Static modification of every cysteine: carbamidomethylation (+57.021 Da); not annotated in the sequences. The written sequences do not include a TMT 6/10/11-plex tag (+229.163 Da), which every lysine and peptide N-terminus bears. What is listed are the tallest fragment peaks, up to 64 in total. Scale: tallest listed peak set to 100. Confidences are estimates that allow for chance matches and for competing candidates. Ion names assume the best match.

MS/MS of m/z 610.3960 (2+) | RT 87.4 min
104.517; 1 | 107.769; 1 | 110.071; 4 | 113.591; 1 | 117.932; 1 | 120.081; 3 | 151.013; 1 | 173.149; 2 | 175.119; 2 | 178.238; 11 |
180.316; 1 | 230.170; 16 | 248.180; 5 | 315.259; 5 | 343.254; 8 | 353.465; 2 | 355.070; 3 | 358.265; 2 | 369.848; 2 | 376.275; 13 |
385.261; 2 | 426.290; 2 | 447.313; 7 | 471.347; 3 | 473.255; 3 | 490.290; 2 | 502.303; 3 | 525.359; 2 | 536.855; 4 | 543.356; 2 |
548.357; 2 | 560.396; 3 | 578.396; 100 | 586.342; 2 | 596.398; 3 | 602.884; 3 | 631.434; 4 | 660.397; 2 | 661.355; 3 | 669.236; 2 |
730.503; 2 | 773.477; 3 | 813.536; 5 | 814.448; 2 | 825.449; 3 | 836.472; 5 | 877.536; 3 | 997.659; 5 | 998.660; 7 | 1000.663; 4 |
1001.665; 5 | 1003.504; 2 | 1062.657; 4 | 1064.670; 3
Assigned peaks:
* 578.396 = prec-64(2+)
* 230.170 = intact tag
* 376.275 = y1
* 343.254 = b1
* 447.313 = y2
* 813.536 = y6-64
* 315.259 = a1
* 631.434 = y4
* 560.396 = y3
* 596.398 = b4-64
* 877.536 = y6
* 773.477 = b5
* 730.503 = y5
* 426.290 = b2-64
* 490.290 = b2
* 660.397 = b4
* 358.265 = y1-18
* 525.359 = b3-64
Top hit: LM(+15.99)VALAK (0.99)
PTMs: oxidation on M2
Monoisotopic mass: 1218.7776 Da
Matched intensity: 63%
Backbone bonds with an ion: 6 of 6
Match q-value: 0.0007
Measured neutral mass: 1218.777 Da

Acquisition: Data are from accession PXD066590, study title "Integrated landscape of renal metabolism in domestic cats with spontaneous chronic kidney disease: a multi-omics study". Sample: Felis catus. Conditions of this sample: material: kidney medulla. Digest: trypsin. Note that the instrument was Orbitrap Fusion Lumos.